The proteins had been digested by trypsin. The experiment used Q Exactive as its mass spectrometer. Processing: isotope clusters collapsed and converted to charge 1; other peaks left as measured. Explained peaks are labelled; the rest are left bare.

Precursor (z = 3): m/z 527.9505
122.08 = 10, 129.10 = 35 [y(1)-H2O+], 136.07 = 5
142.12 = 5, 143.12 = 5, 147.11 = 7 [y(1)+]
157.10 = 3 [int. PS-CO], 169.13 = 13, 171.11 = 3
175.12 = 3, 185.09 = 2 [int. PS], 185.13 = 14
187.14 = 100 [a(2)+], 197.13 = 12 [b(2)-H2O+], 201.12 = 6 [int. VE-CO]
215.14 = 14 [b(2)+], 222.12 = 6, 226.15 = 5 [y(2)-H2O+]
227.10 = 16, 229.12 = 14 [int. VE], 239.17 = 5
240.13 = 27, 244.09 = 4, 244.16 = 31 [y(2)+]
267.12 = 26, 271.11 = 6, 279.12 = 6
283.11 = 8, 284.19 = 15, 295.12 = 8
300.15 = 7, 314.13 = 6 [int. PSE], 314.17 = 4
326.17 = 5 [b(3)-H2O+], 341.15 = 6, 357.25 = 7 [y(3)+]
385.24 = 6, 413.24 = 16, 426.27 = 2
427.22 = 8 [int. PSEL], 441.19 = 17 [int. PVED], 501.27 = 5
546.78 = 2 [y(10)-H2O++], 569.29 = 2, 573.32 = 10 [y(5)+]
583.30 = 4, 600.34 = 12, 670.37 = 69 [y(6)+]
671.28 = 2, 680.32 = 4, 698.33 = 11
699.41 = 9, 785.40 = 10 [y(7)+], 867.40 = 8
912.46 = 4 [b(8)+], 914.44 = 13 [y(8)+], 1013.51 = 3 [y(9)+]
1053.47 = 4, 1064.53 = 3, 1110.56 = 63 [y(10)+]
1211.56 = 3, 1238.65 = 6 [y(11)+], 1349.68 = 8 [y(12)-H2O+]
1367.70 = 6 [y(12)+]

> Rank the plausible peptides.
TIEKPVEDPSELPK - 99%

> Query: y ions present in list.
y1, y2, y3, y5, y6, y7, y8, y9, y10, y11 and y12.

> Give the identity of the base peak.
Ion: a(2)+. m/z: 187.14. Corresponds to the first 2 residues (TI), charge 1+, minus CO.